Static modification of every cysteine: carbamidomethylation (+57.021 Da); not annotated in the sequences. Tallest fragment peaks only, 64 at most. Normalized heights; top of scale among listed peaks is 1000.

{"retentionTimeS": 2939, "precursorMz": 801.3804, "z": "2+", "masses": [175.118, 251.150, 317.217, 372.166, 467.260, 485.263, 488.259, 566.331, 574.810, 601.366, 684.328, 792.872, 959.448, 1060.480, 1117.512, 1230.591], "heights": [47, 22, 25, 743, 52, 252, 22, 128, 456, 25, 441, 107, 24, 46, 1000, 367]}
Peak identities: [(175.12, "y1"), (488.26, "y5"), (959.45, "y9"), (1060.48, "y10"), (1117.51, "y11"), (1230.59, "y12"), (684.33, "y13^2"), (372.17, "b3"), (792.87, "p-NH3^2"), (251.15, "int HL")]
Likeliest peptide: YAHLGTGNYHAGNAR - 99%
Monoisotopic mass: 1600.7495 Da | Error: -2.0 ppm | Intensity explained: 75% | Backbone bonds with an ion: 7 of 14

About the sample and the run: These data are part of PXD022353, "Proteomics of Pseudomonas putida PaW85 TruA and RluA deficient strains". Sampled organism(s): Pseudomonas putida KT2440. Recorded for this sample: strain: PaW85 (KT2440 isogenic); material: whole cells; genotype: truA deletion; medium: M9 glucose + casamino acids; time: mid-log phase. Proteins were subjected to digestion with trypsin. The peptides were measured on LTQ Orbitrap XL.